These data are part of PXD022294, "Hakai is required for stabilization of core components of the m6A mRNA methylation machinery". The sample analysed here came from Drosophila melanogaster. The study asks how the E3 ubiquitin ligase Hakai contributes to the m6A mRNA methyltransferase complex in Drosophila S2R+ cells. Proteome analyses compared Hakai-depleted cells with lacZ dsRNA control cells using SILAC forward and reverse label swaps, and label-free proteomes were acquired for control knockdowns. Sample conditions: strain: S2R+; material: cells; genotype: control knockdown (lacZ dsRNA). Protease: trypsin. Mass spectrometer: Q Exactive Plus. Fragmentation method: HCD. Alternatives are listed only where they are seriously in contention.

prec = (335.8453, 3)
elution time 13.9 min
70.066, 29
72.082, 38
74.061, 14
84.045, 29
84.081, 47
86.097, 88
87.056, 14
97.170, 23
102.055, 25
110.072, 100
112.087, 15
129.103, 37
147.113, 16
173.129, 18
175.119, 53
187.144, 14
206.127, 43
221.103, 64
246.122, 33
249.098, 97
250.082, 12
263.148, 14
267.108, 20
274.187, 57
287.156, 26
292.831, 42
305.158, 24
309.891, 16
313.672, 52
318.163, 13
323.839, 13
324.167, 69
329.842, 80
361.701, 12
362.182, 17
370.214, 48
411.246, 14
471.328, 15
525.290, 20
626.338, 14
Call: EHLTNHVR
Certainty: confident
Close rivals: n/a
Bond coverage: 7 of 7 | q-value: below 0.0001 | Protein: CROL ALPHA (crol, O61360) | Species: Drosophila melanogaster | Residues the ladder does not order: none
Interpreted peaks:
70.066, 29 <none>
72.082, 38 <imm(V)>
74.061, 14 <imm(T)>
84.045, 29 <imm(E-H2O)>
84.081, 47 <none>
86.097, 88 <imm(L/I)>
87.056, 14 <imm(N)>
97.170, 23 <none>
102.055, 25 <a1>
110.072, 100 <imm(H)>
112.087, 15 <imm(R-NH3)>
129.103, 37 <none>
147.113, 16 <none>
173.129, 18 <none>
175.119, 53 <y1>
187.144, 14 <none>
206.127, 43 <y3^2+>
221.103, 64 <none>
246.122, 33 <none>
249.098, 97 <b2-H2O>
250.082, 12 <none>
263.148, 14 <y4^2+>
267.108, 20 <b2>
274.187, 57 <y2>
287.156, 26 <none>
292.831, 42 <y7^3+>
305.158, 24 <y5-NH3^2+>
309.891, 16 <none>
313.672, 52 <y5^2+>
318.163, 13 <none>
323.839, 13 <none>
324.167, 69 <none>
329.842, 80 <parent-H2O^3+>
361.701, 12 <y6-NH3^2+>
362.182, 17 <b3-H2O>
370.214, 48 <y6^2+>
411.246, 14 <y3>
471.328, 15 <none>
525.290, 20 <y4>
626.338, 14 <y5>